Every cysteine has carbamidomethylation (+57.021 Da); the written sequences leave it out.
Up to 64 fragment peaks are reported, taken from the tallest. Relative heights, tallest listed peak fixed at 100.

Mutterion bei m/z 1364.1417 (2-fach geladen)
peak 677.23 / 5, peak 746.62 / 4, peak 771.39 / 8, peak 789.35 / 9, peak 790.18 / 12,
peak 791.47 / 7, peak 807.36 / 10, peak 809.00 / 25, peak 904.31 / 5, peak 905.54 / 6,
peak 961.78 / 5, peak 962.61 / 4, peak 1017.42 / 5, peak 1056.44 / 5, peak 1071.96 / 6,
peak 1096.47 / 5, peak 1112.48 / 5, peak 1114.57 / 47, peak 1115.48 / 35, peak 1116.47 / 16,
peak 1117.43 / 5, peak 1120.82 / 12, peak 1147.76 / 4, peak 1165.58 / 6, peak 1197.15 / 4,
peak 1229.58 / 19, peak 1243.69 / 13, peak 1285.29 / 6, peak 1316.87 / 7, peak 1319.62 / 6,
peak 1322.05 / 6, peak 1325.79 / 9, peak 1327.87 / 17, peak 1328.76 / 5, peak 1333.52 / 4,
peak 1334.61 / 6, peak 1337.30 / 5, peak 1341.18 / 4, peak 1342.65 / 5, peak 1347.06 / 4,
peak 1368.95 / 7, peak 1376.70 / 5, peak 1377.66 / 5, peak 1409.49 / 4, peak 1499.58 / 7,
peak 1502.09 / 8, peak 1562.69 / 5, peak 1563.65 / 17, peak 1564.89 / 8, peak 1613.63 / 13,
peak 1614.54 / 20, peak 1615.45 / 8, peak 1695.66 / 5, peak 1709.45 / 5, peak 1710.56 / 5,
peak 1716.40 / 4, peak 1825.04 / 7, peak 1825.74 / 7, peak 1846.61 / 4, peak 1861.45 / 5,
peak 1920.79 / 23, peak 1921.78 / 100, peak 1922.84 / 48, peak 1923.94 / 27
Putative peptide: LTGTDVGYPGGFWFDPLGWGSGSPEK (0.90)
Modified residues: none
Mass error: +1.3 ppm
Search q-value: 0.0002
Precursor neutral mass: 2726.269 Da
Order not fixed by the main ion series: L1-D5, V6-Y8, P9-F12, L17-K26
Ion assignments: b8-18 at 789.35 | b8 at 807.36 | y10 at 1017.42 | y11-18 at 1096.47 | y11 at 1114.57 | y11 iso1 at 1115.48 | y21^2 at 1120.82 | b12 at 1165.58 | y12 at 1229.58 | b13-18 at 1333.52 | b13-17 at 1334.61 | y13 at 1376.70 | y13 iso1 at 1377.66 | y14 at 1562.69 | b15 at 1613.63 | y18 at 1920.79

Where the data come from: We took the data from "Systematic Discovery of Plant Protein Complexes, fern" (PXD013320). The sample is from Ceratopteris richardii. Sample details: run type: fraction series; material: frond extract; extract: native extract, size exclusion chromatography. Digested with trypsin. The instrument was Orbitrap Fusion. Fragment masses are of low resolution, good to about 0.5 m/z.